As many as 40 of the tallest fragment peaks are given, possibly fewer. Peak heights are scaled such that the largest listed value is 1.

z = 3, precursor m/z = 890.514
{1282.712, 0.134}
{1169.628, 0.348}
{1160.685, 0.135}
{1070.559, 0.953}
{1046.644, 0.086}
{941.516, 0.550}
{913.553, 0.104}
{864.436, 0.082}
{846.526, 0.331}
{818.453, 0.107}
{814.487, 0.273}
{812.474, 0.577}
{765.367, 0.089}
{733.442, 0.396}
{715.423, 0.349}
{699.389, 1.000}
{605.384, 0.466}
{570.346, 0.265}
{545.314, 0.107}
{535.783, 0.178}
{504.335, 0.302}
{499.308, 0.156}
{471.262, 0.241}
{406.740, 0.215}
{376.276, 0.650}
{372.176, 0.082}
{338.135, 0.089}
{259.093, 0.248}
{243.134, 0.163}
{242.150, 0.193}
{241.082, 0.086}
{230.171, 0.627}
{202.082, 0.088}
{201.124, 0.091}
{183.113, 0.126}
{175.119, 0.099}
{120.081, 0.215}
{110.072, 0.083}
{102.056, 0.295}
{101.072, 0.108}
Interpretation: [TMT6plex]-PTAAELEEVLQVNSLIQTQK[TMT6plex]
Assignment confidence: firm
Modifications: a TMT 6/10/11-plex tag on the N-terminus and a TMT 6/10/11-plex tag on K20 | Chemical formula: C112[13C]8H203N27[15N]2O38 | Calculated monoisotopic mass: 2668.5053 Da | Share of listed intensity explained: 79% | Cleavages seen: 15 of 19 | Stretches of unproven order: P1-A3, Q11-V12, S14-L15
Fragment annotation:
{1282.712, 0.134} [b10]
{1169.628, 0.348} [b9]
{1160.685, 0.135} [y8]
{1070.559, 0.953} [b8]
{1046.644, 0.086} [y7]
{941.516, 0.550} [b7]
{913.553, 0.104} [?]
{864.436, 0.082} [?]
{846.526, 0.331} [y5]
{818.453, 0.107} [?]
{814.487, 0.273} [?]
{812.474, 0.577} [b6]
{765.367, 0.089} [?]
{733.442, 0.396} [y4]
{715.423, 0.349} [?]
{699.389, 1.000} [b5]
{605.384, 0.466} [y3]
{570.346, 0.265} [b4]
{545.314, 0.107} [?]
{535.783, 0.178} [?]
{504.335, 0.302} [y2]
{499.308, 0.156} [b3]
{471.262, 0.241} [?]
{406.740, 0.215} [?]
{376.276, 0.650} [y1]
{372.176, 0.082} [internal ELE]
{338.135, 0.089} [?]
{259.093, 0.248} [internal EE]
{243.134, 0.163} [internal EL]
{242.150, 0.193} [internal LQ]
{241.082, 0.086} [internal EE-H2O]
{230.171, 0.627} [tag ion]
{202.082, 0.088} [internal NS]
{201.124, 0.091} [internal SL]
{183.113, 0.126} [internal SL-H2O]
{175.119, 0.099} [?]
{120.081, 0.215} [?]
{110.072, 0.083} [?]
{102.056, 0.295} [Imm-E]
{101.072, 0.108} [Imm-Q]

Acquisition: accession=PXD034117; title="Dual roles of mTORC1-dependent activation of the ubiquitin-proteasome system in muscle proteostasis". The sample originates from Mus musculus. Recorded for this sample: material: skeletal muscle. For digestion, trypsin was used. Instrument of acquisition: Q Exactive HF.